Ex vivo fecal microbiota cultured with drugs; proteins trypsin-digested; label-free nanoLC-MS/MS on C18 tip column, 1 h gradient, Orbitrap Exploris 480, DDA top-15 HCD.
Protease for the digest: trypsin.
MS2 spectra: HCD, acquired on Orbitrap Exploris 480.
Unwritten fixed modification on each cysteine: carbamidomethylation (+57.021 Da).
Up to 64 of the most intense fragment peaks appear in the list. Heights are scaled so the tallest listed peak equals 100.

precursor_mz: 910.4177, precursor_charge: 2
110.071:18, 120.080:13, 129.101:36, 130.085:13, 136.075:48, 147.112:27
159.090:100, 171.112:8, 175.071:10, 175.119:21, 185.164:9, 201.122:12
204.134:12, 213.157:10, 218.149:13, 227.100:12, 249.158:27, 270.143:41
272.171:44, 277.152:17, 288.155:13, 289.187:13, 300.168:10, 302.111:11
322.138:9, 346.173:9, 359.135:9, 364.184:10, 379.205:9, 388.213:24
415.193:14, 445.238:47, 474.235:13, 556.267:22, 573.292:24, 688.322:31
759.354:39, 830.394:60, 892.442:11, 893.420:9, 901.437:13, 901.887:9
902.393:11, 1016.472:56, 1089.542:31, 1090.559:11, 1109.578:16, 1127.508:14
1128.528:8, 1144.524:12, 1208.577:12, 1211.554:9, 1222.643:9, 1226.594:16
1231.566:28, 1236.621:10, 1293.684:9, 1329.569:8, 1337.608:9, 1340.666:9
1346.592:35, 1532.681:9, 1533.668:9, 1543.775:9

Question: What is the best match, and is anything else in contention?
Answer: SSLWDSQWAADQGPSGK
Probability: 99%
Runners-up: none in contention

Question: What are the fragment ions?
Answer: y1 at 147.112 | y2 at 204.134 | y4 at 388.213 | y5 at 445.238 | y6 at 573.292 | y7 at 688.322 | y8 at 759.354 | y9 at 830.394 | y10 at 1016.472 | y11 at 1144.524 | y12 at 1231.566 | y13 at 1346.592 | y14 at 1532.681 | b2 at 175.071 | b3 at 288.155 | b4 at 474.235 | y1-H2O at 129.101 | y1-NH3 at 130.085 | y6-NH3 at 556.267 | y11-NH3 at 1127.508 | y13-NH3 at 1329.569 | b3-H2O at 270.143 | parent-NH3(2+) at 901.887 | int. SL at 201.122 | int. LW at 300.168 | int. WD at 302.111 | int. LWD at 415.193 | W immonium at 159.090 | parent-NH3(2+) iso1 at 902.393

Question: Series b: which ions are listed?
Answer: b2, b3 and b4.

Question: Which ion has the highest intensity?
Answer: The m/z 159.090 peak is W immonium, meaning the immonium ion of tryptophan.

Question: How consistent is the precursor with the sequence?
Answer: Computed m/z 910.4159, giving +2.0 ppm error.

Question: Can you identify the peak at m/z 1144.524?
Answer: The annotation at m/z 1144.524 is y11, which stands for the last 11 residues (QWAADQGPSGK), charge 1+.